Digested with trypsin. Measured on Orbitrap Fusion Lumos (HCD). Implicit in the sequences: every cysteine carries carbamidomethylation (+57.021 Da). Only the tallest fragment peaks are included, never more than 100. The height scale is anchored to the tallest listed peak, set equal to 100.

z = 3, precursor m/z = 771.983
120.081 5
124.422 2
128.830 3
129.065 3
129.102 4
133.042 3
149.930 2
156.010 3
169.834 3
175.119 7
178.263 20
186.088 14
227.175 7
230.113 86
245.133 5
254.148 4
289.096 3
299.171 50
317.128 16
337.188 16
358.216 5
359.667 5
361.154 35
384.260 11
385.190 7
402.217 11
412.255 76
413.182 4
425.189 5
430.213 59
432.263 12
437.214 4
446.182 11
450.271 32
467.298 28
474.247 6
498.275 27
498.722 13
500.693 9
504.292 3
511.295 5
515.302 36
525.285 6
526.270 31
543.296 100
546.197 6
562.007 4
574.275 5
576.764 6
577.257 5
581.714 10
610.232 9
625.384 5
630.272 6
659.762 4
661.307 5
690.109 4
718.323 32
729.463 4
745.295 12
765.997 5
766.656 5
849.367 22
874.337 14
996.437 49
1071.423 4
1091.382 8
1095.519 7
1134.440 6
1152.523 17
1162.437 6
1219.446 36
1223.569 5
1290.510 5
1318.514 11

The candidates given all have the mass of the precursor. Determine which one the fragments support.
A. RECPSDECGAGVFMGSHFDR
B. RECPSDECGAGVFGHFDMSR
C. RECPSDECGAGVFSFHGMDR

Selected: A, RECPSDECGAGVFMGSHFDR.

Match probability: 99%
Assigned peaks:
120.081	imm(F)
133.042	imm(C(cam))
175.119	y1
186.088	internal-GAG
289.096	internal-CGA
359.667	y6^2+
425.189	y7^2+
437.214	y3
446.182	b3
498.722	y8^2+
546.197	b9^2+
574.275	y4
576.764	y10^2+
581.714	b10^2+
610.232	b11^2+
630.272	b5
659.762	b12^2+
661.307	y5
718.323	y6
745.295	b6
849.367	y7
874.337	b7
996.437	y8
1091.382	b9
1095.519	y9
1152.523	y10
1162.437	b10
1219.446	b11
1223.569	y11
1318.514	b12